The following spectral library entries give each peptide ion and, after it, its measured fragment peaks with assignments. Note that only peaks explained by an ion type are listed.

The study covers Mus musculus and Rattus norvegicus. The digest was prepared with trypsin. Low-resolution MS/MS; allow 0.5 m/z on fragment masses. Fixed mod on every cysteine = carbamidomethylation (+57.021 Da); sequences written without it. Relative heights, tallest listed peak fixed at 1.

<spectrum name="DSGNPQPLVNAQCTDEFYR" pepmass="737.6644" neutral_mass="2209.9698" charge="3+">
<ms2>
<pt MZ="338.30" h="0.03" ann="y2+"/>
<pt MZ="374.15" h="0.06" ann="b4+"/>
<pt MZ="485.27" h="0.07" ann="y3+"/>
<pt MZ="495.67" h="0.09" ann="y7++"/>
<pt MZ="582.25" h="0.11" ann="b6-NH3+"/>
<pt MZ="595.30" h="0.05" ann="y9++"/>
<pt MZ="599.27" h="0.21" ann="b6+"/>
<pt MZ="600.30" h="0.03" ann="b6+ isotope"/>
<pt MZ="614.26" h="0.07" ann="y4+"/>
<pt MZ="643.62" h="0.08" ann="y10-H2O++ or y10-NH3++"/>
<pt MZ="652.41" h="0.59" ann="y10++"/>
<pt MZ="702.02" h="0.25" ann="y11++"/>
<pt MZ="711.41" h="0.15" ann="y5-H2O+"/>
<pt MZ="758.52" h="0.04" ann="y12++"/>
<pt MZ="807.12" h="1.00" ann="y13++"/>
<pt MZ="809.48" h="0.08" ann="b8+"/>
<pt MZ="830.40" h="0.11" ann="y6+"/>
<pt MZ="831.44" h="0.06" ann="y6+ isotope"/>
<pt MZ="890.41" h="0.05" ann="b9-H2O+"/>
<pt MZ="908.45" h="0.31" ann="b9+"/>
<pt MZ="909.57" h="0.10" ann="b9+ isotope"/>
<pt MZ="910.88" h="0.15" ann="y15-NH3++ or y15-H2O++"/>
<pt MZ="919.72" h="0.38" ann="y15++"/>
<pt MZ="972.42" h="0.03" ann="y7-H2O+"/>
<pt MZ="990.44" h="0.16" ann="y7+"/>
<pt MZ="991.41" h="0.07" ann="y7+ isotope"/>
<pt MZ="1018.97" h="0.04" ann="b18++"/>
<pt MZ="1022.53" h="0.04" ann="b10+"/>
<pt MZ="1118.53" h="0.05" ann="y8+"/>
</ms2>
</spectrum>
Reliability: almost certain